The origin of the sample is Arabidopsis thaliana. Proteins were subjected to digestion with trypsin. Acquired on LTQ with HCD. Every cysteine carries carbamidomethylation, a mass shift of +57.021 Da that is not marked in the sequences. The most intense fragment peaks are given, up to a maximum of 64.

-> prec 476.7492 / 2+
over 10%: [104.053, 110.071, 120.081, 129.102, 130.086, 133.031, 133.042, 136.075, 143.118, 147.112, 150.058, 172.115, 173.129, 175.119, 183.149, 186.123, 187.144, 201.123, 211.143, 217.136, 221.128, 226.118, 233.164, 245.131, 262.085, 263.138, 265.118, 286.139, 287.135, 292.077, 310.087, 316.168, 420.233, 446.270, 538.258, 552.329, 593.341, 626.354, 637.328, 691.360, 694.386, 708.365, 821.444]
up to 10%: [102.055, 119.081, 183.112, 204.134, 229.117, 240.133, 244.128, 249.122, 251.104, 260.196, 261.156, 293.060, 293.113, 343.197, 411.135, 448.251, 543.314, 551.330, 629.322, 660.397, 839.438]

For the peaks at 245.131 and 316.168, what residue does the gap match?
The difference is 71.037, which corresponds to alanine (A), residue mass 71.037.

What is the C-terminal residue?
Arginine (R).

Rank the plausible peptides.
#1 MLAVAYER: 0.98

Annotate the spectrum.
| m/z | ion |
|---|---|
| 102.055 | immonium E |
| 104.053 | immonium M |
| 136.075 | immonium Y |
| 175.119 | y1 |
| 217.136 | a2 |
| 245.131 | b2 |
| 287.135 | y2-NH3 |
| 316.168 | b3 |
| 538.258 | y4 |
| 637.328 | y5 |
| 708.365 | y6 |
| 821.444 | y7 |

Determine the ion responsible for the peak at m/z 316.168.
mz=316.168; ion=b3; description=the first 3 residues (MLA), charge 1+

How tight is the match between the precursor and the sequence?
From the calculated m/z, 476.7497, an error of -1.0 ppm follows.

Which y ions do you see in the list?
y1, y4, y5, y6 and y7.

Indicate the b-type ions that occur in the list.
b2 and b3.